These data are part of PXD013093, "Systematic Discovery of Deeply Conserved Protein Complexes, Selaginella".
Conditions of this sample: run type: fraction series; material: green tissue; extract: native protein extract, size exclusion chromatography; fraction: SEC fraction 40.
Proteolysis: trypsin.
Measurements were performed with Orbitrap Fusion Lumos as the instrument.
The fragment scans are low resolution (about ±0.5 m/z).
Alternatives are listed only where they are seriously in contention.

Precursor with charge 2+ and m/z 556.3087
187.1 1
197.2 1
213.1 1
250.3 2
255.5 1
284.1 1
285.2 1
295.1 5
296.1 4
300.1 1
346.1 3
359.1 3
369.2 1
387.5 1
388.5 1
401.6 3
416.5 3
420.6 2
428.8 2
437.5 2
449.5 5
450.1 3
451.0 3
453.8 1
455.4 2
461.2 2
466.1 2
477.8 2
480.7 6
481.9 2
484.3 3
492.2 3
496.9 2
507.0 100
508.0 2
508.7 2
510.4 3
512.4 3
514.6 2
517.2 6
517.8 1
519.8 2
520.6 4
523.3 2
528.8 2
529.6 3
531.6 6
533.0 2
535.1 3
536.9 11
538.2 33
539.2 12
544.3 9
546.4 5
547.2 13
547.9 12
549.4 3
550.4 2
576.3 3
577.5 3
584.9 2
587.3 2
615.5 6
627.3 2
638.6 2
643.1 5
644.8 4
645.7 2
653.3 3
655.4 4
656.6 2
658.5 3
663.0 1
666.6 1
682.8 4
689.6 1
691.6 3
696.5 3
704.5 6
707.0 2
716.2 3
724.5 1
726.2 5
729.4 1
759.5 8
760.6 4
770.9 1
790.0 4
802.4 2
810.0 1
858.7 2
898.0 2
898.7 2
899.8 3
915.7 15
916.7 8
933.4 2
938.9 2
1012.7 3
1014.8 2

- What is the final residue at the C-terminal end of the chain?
  Residue: arginine (R).

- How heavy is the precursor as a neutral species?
  First m/z − 1.00728, then × 2: 1110.603 Da.

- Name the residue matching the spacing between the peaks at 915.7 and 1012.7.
  Subtraction gives 97.0, which matches the residue mass of proline (P) (97.1).

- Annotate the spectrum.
  416.5	y4
529.6	y5 +L
759.5	y7 +DD
915.7	y9 +GV
1012.7	y10 +P
507.0	y10^2
696.5	b7
547.2	prec-18^2
760.6	y7 13C
916.7	y9 13C

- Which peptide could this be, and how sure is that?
  VPGVDDLGLAR (very high, 99%)

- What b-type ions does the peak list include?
  b7.